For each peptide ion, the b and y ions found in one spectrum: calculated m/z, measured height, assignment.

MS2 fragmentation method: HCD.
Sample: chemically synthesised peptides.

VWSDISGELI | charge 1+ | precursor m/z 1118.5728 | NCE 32
mz[245.186] = 79 = y2; mz[286.155] = 1000 = b2;
mz[488.214] = 604 = b4; mz[601.298] = 170 = b5;
mz[688.330] = 200 = b6; mz[874.394] = 175 = b8

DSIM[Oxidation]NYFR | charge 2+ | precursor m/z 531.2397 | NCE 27
mz[175.119] = 154 = y1; mz[203.066] = 154 = b2;
mz[316.150] = 125 = b3; mz[322.187] = 257 = y2;
mz[373.668] = 137 = y5++; mz[430.210] = 445 = y6++;
mz[463.186] = 67 = b4; mz[473.726] = 54 = y7++;
mz[485.251] = 170 = y3; mz[577.229] = 12 = b5;
mz[599.294] = 618 = y4; mz[740.292] = 22 = b6;
mz[746.329] = 1000 = y5; mz[859.413] = 151 = y6;
mz[946.445] = 4 = y7

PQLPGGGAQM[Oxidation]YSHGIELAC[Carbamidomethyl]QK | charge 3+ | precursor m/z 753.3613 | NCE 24
mz[147.113] = 21 = y1; mz[226.119] = 528 = b2;
mz[275.171] = 10 = y2; mz[339.203] = 507 = b3;
mz[435.202] = 28 = y3; mz[506.239] = 15 = y4;
mz[528.269] = 9 = y9++; mz[619.323] = 23 = y5;
mz[653.316] = 12 = y11++; mz[748.366] = 126 = y6;
mz[820.380] = 13 = b16++; mz[883.403] = 21 = y16++;
mz[911.914] = 51 = y17++; mz[918.471] = 34 = y8;
mz[960.441] = 1000 = y18++; mz[1016.983] = 212 = y19++;
mz[1055.530] = 16 = y9; mz[1081.012] = 15 = y20++;
mz[1305.626] = 12 = y11

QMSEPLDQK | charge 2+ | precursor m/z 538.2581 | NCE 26
mz[147.113] = 52 = y1; mz[260.106] = 86 = b2;
mz[275.171] = 209 = y2; mz[300.671] = 65 = y5++;
mz[347.138] = 14 = b3; mz[390.198] = 115 = y3;
mz[408.709] = 22 = y7++; mz[474.229] = 10 = y8++;
mz[476.181] = 22 = b4; mz[503.282] = 37 = y4;
mz[600.335] = 1000 = y5; mz[686.318] = 3 = b6;
mz[729.378] = 58 = y6; mz[801.345] = 17 = b7;
mz[816.410] = 396 = y7; mz[929.403] = 10 = b8;
mz[947.450] = 45 = y8